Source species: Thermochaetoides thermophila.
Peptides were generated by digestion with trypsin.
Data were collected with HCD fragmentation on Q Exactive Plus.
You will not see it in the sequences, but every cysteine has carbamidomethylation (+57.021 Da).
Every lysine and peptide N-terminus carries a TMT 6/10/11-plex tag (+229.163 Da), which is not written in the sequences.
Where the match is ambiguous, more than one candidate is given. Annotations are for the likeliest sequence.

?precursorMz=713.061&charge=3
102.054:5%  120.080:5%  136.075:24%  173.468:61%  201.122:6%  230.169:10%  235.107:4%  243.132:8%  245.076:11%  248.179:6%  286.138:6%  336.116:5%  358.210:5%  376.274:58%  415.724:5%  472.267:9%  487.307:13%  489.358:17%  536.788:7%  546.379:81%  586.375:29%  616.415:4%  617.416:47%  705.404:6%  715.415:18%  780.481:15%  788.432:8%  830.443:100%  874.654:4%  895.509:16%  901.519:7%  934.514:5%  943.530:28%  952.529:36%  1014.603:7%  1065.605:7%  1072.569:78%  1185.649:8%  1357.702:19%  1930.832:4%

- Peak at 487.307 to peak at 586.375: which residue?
  Gap 99.068: valine (V), residue mass 99.068.

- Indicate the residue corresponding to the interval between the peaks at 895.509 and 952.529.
  gap=57.020; residue=glycine (G); residue mass=57.021

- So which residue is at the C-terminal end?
  That is lysine (K).

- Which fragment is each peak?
  y1 376.274
y2 489.358
y3 546.379
y4 617.416
y5 780.481
y6 895.509
y7 952.529
y8 1065.605
b3 487.307
b4 586.375
b5 715.415
b6 830.443
b7 943.530
b8 1072.569
b9 1185.649
b11 1357.702
y7-H2O 934.514
internal-SL 201.122
internal-YA 235.107
internal-IE 243.132
internal-ED 245.076
internal-IGD 286.138
internal-GDY 336.116
Imm-E 102.054
Imm-Y 136.075
intact tag 230.169

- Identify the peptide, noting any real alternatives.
  GSLVEDIEIGDYAGIK
Reliability: firm, 99%

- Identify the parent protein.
  alcohol dehydrogenase (CTHT_0004620, G0RXX4, Chaetomium thermophilum), residues 80 to 95.